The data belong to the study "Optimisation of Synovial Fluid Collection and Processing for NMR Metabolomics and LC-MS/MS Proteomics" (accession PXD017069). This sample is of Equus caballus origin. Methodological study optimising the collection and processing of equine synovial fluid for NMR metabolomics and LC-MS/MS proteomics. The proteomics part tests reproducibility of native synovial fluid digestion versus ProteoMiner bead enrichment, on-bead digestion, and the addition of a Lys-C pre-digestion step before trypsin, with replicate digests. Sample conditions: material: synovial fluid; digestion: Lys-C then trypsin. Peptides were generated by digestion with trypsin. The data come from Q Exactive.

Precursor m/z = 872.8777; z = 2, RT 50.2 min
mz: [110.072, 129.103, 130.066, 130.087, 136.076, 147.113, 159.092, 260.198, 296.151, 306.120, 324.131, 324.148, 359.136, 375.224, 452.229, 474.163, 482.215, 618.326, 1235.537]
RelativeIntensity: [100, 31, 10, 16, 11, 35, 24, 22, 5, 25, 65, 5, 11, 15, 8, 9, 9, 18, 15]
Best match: EGHWGAVC(cam)DDGWDIK
Certainty: highly likely, 90%
PTMs: carbamidomethylation on C8
Chemical formula: C76H105N21O25S
Precursor mass error: +5.6 ppm
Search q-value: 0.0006
Protein's organism: Equus caballus
Neutral mass: 1743.741 Da
Fragment annotation: 110.072 = imm H, 129.103 = y1-H2O, 130.087 = y1-NH3, 147.113 = y1, 159.092 = imm W, 260.198 = y2, 296.151 = internal-HW-CO, 306.120 = b3-H2O, 324.131 = b3, 324.148 = internal-HW, 359.136 = internal-DGW, 375.224 = y3, 474.163 = internal-DDGW, 618.326 = y5, 1235.537 = y11